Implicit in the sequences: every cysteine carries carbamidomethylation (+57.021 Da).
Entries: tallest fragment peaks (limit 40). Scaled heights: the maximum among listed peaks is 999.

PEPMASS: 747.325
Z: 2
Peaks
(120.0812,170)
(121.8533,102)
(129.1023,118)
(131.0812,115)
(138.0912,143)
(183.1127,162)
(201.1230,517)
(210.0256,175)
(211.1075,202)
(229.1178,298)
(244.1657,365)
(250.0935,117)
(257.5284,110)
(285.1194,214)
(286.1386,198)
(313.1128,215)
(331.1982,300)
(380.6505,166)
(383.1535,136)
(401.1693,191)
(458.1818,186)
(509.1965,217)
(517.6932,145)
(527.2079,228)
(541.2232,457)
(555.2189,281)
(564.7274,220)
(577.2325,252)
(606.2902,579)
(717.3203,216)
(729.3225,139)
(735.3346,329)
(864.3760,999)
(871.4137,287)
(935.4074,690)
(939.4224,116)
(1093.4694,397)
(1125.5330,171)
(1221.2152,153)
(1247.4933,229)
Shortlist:
* [Formyl]-TVGDGTAEEGAM[Oxidation]SPK, 85%
Calculated monoisotopic mass: 1492.6352 Da | Intensity explained: 63% | Backbone bonds with an ion: 10 of 14 | Observed mass: 1492.635 Da
Fragment annotation:
129.1023  y1-H2O
201.1230  a2
211.1075  b2-H2O
229.1178  b2
244.1657  y2
286.1386  b3
331.1982  y3
383.1535  b4-H2O
401.1693  b4
458.1818  b5
541.2232  b6-H2O
606.2902  y6
717.3203  y7-H2O
735.3346  y7
864.3760  y8
871.4137  y9-CH4SO
935.4074  y9
1093.4694  y11

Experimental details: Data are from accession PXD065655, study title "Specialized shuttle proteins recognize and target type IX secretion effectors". The sample under study is from Flavobacterium johnsoniae. Sample conditions: strain: CJ1827 (streptomycin-resistant derivative of ATCC 17061); material: cell lysate; medium: Casitone Yeast Extract (CYE); extract: anti-GFP co-immunoprecipitation after DSSO cross-linking. Cleaved with trypsin. Instrument = Q Exactive Plus. Peaks come from MaxQuant's processed lists, in which most multiply charged fragments are given as 1+.